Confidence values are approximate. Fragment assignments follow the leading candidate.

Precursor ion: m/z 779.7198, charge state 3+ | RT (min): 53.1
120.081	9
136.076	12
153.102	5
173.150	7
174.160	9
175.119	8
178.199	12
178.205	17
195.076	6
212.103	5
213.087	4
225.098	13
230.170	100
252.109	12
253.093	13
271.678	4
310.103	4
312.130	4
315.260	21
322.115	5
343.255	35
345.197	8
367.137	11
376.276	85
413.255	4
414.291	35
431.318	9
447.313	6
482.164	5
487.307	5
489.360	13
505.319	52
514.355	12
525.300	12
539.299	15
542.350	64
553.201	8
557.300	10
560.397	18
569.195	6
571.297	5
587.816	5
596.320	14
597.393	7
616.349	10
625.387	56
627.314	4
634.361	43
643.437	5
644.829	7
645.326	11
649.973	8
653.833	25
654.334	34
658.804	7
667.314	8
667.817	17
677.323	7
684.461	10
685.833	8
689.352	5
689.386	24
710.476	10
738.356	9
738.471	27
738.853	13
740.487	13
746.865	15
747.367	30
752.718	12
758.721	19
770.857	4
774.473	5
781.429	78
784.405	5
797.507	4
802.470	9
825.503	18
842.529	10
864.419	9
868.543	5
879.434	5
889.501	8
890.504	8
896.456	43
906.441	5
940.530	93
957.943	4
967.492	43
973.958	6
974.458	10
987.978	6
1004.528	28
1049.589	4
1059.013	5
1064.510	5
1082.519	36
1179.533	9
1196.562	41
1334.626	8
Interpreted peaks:
mz,ion
120.08,imm F
225.10,DH-CO internal
230.17,tag ion
252.11,HN internal
253.09,DH internal
315.26,a1+
343.26,b1+
367.14,DHN internal
376.28,y1+
414.29,b2+
482.16,DHND internal
487.31,y2-H2O+
505.32,y2+
514.36,a3+
542.35,b3+
571.30,b8++
616.35,y3-H2O+
625.39,b4-CH4SO+
634.36,y3+
658.80,y9-NH3++
667.31,y9++
677.32,b10-NH3++
685.83,b10++
689.39,b4+
738.47,b5-CH4SO+
774.47,a5+
781.43,y4+
802.47,b5+
825.50,b6-CH4SO+
879.43,y5-NH3+
889.50,b6+
890.50,b6+ M+1
896.46,y5+
940.53,b7-CH4SO+
967.49,y6+
1004.53,b7+
1064.51,y7-H2O+
1082.52,y7+
1179.53,y8-NH3+
1196.56,y8+
Potential peptides:
1. [+229.1629]-LAQM[+15.9949]ISDHNDADFEEK[+229.1629]	0.99
Calculated monoisotopic mass: 2336.1360 Da
Precursor error: +0.7 ppm
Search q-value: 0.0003

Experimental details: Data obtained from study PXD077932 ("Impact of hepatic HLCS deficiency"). Source species: Mus musculus. Liver lysed in 8 M urea/TEAB, digested with LysC and trypsin, TMT 10-plex labelled, basic pH reverse-phase fractionation into 24 fractions, each run 2 h on Easy nLC 1200 with Orbitrap Fusion Lumos, HCD MS2. Conditions of this sample: run type: fraction series; material: liver; genotype: Hlcs floxed; time: 24 h fasted; tmt mix: eGFP-injected control and iCre-injected Hlcs liver knockout; fraction: 18. Protease used: trypsin. Spectra were acquired by HCD fragmentation; the instrument was Orbitrap Fusion Lumos.